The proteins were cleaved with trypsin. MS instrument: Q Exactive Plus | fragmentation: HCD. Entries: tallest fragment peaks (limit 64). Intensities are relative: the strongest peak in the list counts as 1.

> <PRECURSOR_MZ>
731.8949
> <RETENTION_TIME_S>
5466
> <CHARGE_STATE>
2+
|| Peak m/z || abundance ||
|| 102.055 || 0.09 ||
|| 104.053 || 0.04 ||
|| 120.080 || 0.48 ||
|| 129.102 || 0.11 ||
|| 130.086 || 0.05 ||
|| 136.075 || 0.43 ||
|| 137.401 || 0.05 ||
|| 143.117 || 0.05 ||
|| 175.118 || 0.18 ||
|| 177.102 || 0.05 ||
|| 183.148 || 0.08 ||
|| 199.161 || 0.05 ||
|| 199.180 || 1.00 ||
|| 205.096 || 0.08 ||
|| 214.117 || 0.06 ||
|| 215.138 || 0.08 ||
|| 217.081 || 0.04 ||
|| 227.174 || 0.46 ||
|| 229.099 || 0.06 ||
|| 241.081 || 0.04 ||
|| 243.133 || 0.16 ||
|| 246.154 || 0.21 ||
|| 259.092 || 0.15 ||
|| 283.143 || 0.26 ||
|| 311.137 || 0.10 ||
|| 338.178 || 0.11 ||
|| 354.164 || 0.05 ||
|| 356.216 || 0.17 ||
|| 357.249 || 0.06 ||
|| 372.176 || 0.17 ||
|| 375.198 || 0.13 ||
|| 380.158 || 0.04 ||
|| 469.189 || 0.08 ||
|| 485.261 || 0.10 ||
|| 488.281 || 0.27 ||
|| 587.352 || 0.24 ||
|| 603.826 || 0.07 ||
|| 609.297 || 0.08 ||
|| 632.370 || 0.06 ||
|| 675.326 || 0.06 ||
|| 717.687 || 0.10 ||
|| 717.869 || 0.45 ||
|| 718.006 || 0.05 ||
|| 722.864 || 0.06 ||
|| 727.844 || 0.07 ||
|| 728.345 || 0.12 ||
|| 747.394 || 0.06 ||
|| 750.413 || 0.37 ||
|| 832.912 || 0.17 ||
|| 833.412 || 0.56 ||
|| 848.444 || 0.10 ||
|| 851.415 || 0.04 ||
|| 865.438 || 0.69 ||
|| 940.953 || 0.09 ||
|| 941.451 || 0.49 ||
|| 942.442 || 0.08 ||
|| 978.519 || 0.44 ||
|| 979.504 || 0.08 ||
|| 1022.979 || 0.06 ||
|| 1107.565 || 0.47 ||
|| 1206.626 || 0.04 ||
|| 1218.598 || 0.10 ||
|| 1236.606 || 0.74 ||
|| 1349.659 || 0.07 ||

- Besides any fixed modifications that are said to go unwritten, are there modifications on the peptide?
  The answer is no.

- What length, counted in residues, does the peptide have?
  A total of 12 residues.

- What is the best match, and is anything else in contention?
  LLEELDYVLEAR (firm)

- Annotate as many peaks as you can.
  175.118 y1 | 246.154 y2 | 375.198 y3 | 488.281 y4 | 587.352 y5 | 750.413 y6 | 865.438 y7 | 978.519 y8 | 1107.565 y9 | 1236.606 y10 | 227.174 b2 | 356.216 b3 | 485.261 b4 | 1218.598 y10-H2O | 199.180 a2 | 215.138 int LE-CO | 241.081 int EE-H2O | 243.133 int LE | 259.092 int EE | 354.164 int LEE-H2O | 372.176 int LEE | 102.055 immonium E | 136.075 immonium Y

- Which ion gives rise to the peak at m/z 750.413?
  m/z 750.413 is identified as y6, representing the last 6 residues (YVLEAR), charge 1+.

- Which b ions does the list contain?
  b2, b3 and b4.

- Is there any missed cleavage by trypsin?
  None were missed.